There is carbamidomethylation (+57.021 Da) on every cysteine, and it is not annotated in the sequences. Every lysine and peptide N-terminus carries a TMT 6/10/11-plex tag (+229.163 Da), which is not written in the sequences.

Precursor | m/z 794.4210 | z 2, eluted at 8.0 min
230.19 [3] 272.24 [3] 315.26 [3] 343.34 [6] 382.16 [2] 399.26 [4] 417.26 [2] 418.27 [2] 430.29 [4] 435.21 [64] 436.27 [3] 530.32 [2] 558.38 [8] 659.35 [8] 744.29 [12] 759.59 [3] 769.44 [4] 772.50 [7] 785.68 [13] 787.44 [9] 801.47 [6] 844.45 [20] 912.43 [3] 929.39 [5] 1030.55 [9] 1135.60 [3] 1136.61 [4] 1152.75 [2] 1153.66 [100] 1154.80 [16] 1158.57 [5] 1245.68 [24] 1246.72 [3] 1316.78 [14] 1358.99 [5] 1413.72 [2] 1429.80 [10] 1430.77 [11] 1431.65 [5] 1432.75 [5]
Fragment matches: y2 272.24, y3 435.21, y6 744.29, y7 801.47, y8 929.39, y9 1030.55, y10 1158.57, y11 1245.68, b1 343.34, b2 430.29, b3 558.38, b4 659.35, b5 787.44, b6 844.45, b9 1153.66, b10 1316.78, b11 1413.72, y3-H2O 417.26, y8-NH3 912.43, b5-H2O 769.44, b9-H2O 1135.60, b9-NH3 1136.61, a1 315.26, a3 530.32, a5 759.59, parent-H2O^2 785.68, y3 13C 436.27, b9 13C 1154.80, y11 13C 1246.72
ID: LSQTQGPPDYPR, 0.99
Elemental formula: C67[13C]4H111N18[15N]O22 | Calculated mass: 1586.8256 Da | Error: +1.2 ppm | Intensity explained: 86% | Source protein: Large ribosomal subunit protein mL49 (MRPL49, Q13405) | Residues: 26-37 | Species: Homo sapiens | Observed mass: 1586.827 Da | Specificity: one end was not made by the enzyme

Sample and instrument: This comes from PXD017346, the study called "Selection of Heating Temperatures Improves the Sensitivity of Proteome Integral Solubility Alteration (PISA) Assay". organism=Homo sapiens. The study evaluates how the choice of heating temperatures affects the sensitivity of the proteome integral solubility alteration (PISA) thermal shift assay. Human cell line lysate was treated with a ligand (here 10 mM NAD) or control, heated at selected temperatures (52 and 54 °C), and the soluble fractions were compared by TMT-based quantitative proteomics. Experimental condition: material: cell line lysate. The proteins were cleaved with trypsin. Instrument = Orbitrap Fusion; fragmentation = CID. MS2 resolution: low (0.5 m/z tolerance).